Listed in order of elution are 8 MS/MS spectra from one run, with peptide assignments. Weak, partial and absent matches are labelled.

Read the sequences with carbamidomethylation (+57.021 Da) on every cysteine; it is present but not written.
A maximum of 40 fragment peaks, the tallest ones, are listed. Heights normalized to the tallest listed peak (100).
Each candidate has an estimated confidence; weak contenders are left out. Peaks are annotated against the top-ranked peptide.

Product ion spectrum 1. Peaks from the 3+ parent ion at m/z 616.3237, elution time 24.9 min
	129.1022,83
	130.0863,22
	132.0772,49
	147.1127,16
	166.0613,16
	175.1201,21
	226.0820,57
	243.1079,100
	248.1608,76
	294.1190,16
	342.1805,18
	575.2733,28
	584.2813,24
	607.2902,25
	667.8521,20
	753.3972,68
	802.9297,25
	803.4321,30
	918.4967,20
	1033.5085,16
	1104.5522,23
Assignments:
129.1022,y1-H2O
130.0863,y1-NH3
147.1127,y1
226.0820,b2-NH3
243.1079,b2
248.1608,y2
342.1805,b3
753.3972,y15^2+
802.9297,y16^2+
803.4321,y16^2+ isotope
918.4967,y9
1033.5085,y10
1104.5522,y11
Candidate: NQVTATKADGGTQVIDTK (high)

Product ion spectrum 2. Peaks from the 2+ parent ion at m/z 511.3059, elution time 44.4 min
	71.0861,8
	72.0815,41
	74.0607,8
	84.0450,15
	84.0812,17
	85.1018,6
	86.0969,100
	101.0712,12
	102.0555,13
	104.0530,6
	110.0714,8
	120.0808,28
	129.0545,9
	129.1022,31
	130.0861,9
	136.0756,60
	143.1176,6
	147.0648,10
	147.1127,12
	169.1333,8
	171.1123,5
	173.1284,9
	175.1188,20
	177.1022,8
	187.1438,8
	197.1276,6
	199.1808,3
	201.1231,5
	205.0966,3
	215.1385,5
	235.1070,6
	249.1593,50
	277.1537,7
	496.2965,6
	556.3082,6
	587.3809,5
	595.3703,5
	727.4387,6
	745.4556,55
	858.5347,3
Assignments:
72.0815,imm V
74.0607,imm T
86.0969,imm L/I
136.0756,imm Y
143.1176,int. IG-CO
171.1123,int. IG
175.1188,y1
187.1438,int. TI-CO
197.1276,int. TI-H2O
215.1385,int. TI
249.1593,a2
277.1537,b2
587.3809,y5
727.4387,y7-H2O
745.4556,y7
858.5347,y8
Candidate: YIGTTIVVR (very high)

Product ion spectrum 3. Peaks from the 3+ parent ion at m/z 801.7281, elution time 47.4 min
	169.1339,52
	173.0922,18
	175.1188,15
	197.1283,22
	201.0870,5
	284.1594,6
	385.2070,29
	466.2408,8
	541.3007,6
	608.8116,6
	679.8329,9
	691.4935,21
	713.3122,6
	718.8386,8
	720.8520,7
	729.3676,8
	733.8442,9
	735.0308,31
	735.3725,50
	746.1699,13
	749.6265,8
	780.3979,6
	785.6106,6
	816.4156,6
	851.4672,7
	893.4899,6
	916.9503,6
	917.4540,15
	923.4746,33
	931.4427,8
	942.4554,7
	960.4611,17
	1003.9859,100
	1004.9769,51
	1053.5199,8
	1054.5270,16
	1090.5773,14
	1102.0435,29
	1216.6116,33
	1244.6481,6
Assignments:
173.0922,a2
175.1188,y1
201.0870,b2
284.1594,int. PVS
385.2070,int. LEAA
735.0308,y22^3+
816.4156,y8
916.9503,y18^2+
931.4427,y9
942.4554,b19-NH3^2+
960.4611,y19^2+
1003.9859,y20^2+
1053.5199,y21^2+
1102.0435,y22^2+
Candidate: AEPVSSTEASSLGQKDLEAAGAER (high)

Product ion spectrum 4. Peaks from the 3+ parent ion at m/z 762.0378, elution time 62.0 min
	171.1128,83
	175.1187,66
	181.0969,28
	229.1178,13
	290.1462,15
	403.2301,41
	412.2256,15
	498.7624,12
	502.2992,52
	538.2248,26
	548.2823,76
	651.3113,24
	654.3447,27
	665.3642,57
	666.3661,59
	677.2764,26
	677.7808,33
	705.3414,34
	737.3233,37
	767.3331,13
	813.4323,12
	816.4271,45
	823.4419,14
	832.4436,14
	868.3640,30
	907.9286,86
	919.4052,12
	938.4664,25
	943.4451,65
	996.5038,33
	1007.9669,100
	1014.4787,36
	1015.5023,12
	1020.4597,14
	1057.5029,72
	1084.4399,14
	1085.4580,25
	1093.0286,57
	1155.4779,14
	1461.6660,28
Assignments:
171.1128,b2
175.1187,y1
229.1178,int. VE
412.2256,y6^2+
548.2823,y4
651.3113,y10^2+
705.3414,y17^3+
823.4419,y6
907.9286,y14^2+
938.4664,y7
943.4451,y15^2+
1007.9669,y16^2+
1057.5029,y17^2+
1093.0286,y18^2+
1461.6660,b13
Candidate: VAVEAPMREEYADFKPFER (very high)

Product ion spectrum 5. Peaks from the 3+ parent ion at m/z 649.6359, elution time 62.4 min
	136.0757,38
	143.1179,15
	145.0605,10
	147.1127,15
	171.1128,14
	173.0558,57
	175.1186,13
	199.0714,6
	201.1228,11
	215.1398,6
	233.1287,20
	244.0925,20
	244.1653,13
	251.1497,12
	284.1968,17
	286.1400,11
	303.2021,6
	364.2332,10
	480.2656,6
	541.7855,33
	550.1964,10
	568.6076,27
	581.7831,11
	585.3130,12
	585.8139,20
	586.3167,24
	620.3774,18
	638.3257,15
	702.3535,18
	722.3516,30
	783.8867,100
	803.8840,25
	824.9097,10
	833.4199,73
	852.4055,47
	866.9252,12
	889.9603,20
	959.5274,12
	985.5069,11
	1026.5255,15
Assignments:
136.0757,imm Y
145.0605,a2
147.1127,y1
173.0558,b2
244.0925,b3
303.2021,y3
550.1964,int. PYCE
568.6076,y14^3+
620.3774,y6
722.3516,y12^2+
803.8840,y13^2+
852.4055,y14^2+
1026.5255,y9
Candidate: DGAPYCEKDYQGLFGVK (very high)

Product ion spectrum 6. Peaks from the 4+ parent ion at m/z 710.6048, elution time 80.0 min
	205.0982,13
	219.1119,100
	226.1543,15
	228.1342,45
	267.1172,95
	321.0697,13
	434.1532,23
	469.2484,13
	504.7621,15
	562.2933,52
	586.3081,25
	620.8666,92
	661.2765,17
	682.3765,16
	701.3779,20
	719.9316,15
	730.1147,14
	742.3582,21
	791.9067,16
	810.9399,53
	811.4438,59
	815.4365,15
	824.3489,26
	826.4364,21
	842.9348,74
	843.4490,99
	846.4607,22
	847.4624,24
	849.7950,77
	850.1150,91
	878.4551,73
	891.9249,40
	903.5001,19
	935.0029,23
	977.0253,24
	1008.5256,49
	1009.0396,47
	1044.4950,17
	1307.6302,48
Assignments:
228.1342,b2
434.1532,int. CCL
504.7621,y8^2+
562.2933,y15^3+
661.2765,b5
810.9399,y15-CH4SO^2+
811.4438,y15-CH4SO^2+ isotope
824.3489,b6
842.9348,y15^2+
846.4607,y16-CH4SO^2+
878.4551,y16^2+
935.0029,y17^2+
1008.5256,y8
Candidate: VQCCLYFIAPSGHGLKPLDIEFM(ox)K (high)

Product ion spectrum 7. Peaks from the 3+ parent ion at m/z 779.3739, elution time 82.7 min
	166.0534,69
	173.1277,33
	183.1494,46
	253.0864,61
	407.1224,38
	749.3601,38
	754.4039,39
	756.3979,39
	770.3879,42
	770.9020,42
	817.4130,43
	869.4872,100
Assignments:
166.0534,y1
253.0864,y2
407.1224,y4-H2O
756.3979,b6
869.4872,b7
Candidate: HKVDLYLPLSLDDSDSLGDSM(ox) (low)

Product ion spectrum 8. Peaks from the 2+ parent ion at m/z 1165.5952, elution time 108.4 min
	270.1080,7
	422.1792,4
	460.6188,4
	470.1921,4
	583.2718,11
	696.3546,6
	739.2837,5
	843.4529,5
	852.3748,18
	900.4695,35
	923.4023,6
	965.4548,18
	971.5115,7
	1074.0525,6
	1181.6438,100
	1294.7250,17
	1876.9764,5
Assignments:
270.1080,int. PGD
470.1921,int. PQDE
583.2718,int. PQDEL
696.3546,int. PQDELL
843.4529,y7
900.4695,y8
971.5115,y9
1181.6438,y11
1294.7250,y12
1876.9764,y17
Candidate: (ac)-AAPGDPQDELLPLAGPGSQWLR (high)

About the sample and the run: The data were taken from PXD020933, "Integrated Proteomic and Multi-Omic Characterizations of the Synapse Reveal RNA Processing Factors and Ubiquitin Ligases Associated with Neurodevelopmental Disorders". Species in the dataset: Homo sapiens and Mus musculus. The sample: material: fetal cortex; time: third trimester; extract: postsynaptic density fraction. Digestion enzyme: trypsin. Precursors were fragmented using HCD; instrument: Q Exactive.